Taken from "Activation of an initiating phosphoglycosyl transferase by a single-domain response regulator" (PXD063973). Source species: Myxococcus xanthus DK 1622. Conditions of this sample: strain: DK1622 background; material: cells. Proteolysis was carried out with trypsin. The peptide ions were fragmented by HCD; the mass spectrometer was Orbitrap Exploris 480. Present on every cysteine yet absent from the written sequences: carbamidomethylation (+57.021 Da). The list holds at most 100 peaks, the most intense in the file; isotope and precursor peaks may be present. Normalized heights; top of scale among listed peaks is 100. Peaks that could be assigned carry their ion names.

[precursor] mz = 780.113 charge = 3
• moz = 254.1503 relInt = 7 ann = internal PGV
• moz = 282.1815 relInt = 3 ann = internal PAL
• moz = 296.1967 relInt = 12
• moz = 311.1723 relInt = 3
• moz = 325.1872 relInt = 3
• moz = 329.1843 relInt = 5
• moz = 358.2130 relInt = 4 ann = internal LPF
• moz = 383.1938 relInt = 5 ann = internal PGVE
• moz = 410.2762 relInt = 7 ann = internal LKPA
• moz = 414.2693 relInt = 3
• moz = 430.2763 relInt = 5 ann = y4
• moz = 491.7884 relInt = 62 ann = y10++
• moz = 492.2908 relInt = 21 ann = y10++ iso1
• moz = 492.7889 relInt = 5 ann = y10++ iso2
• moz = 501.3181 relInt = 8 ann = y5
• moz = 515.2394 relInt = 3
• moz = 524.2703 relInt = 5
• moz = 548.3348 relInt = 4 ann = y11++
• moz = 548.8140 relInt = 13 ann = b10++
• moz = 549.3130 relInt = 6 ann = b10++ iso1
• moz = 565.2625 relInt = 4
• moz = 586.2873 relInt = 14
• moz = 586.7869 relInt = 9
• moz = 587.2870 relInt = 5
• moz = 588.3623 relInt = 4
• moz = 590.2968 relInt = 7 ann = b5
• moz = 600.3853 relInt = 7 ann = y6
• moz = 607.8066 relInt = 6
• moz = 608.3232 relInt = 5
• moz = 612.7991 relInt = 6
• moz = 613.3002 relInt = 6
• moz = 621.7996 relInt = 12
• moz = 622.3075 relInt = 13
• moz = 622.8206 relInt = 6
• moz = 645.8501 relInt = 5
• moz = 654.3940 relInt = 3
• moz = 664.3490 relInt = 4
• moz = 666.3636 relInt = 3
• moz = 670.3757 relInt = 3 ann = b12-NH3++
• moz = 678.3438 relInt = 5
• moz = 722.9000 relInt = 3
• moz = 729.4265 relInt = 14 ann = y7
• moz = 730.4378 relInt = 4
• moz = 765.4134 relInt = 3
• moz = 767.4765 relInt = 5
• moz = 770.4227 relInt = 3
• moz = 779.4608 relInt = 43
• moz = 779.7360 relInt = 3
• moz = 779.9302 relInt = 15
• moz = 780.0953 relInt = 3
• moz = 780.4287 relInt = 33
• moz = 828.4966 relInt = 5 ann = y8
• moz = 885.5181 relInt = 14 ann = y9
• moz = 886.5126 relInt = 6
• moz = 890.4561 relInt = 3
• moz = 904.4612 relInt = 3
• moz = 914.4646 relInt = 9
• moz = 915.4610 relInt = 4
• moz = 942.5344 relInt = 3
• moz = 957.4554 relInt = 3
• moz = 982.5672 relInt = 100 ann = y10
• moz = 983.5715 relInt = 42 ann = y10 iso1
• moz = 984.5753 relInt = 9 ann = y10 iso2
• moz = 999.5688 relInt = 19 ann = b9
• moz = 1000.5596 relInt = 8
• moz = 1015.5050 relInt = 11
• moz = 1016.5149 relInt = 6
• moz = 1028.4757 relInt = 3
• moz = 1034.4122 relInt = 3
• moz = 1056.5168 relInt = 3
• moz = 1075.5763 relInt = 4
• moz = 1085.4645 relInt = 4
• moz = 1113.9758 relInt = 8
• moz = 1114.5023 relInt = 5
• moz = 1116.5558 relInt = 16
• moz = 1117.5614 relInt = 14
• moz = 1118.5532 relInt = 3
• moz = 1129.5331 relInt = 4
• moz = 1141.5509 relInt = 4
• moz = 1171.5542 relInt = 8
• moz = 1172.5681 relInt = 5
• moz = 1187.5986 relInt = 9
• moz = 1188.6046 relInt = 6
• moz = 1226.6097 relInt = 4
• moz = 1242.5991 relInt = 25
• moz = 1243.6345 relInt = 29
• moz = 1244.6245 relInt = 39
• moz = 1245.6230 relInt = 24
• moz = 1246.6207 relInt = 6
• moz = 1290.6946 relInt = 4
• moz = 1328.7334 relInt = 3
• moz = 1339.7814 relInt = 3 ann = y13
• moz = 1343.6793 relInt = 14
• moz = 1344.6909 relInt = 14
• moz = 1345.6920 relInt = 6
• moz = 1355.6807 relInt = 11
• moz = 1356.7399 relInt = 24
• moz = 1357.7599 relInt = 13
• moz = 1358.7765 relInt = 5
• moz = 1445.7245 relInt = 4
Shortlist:
1. GQYQLKPALPFIPGVEVAGVVR | firm, 99%
Mods: none
Formula: C110H176N28O28
Matched intensity: 37%
Cleavages seen: 11 of 21
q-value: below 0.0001
Order not fixed by the main ion series: G1-L5, K6-L9, G19-R22